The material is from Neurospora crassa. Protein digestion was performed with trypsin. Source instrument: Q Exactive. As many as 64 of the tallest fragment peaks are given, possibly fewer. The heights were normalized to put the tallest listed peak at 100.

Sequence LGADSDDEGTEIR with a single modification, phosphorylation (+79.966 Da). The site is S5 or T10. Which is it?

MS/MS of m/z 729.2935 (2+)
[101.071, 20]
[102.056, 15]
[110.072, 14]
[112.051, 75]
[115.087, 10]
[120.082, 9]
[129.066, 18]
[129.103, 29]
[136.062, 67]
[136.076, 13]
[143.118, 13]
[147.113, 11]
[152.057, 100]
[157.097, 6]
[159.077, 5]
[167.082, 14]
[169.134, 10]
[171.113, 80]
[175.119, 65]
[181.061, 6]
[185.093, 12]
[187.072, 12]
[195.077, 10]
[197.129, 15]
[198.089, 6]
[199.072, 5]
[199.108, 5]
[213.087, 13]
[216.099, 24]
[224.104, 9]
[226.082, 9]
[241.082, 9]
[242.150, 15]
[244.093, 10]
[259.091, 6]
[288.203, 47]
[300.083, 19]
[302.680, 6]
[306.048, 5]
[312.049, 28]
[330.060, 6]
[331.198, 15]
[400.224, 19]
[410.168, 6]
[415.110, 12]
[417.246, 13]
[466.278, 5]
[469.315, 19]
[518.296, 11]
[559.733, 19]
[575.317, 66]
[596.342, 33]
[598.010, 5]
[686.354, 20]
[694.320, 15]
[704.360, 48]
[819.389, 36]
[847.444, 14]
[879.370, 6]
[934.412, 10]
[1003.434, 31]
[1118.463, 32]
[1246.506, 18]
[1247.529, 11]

Localized to S5: LGADS(+79.97)DDEGTEIR. ion(s): y5 at 575.317, y6 at 704.360 and y7 at 819.389 | fits: S5 | does not fit: T10.

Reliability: very strong
What each peak is: 101.071 is int. GA-CO, 102.056 is immonium E, 129.066 is int. GA, 143.118 is a2, 159.077 is int. GT, 171.113 is b2, 175.119 is y1, 187.072 is int. AD, 242.150 is b3, 244.093 is int. GAD, 288.203 is y2, 400.224 is y3-NH3, 417.246 is y3, 518.296 is y4, 559.733 is y10-H3PO4(2+), 575.317 is y5, 686.354 is y6-H2O, 704.360 is y6, 819.389 is y7, 934.412 is y8, 1003.434 is y9-H3PO4, 1118.463 is y10-H3PO4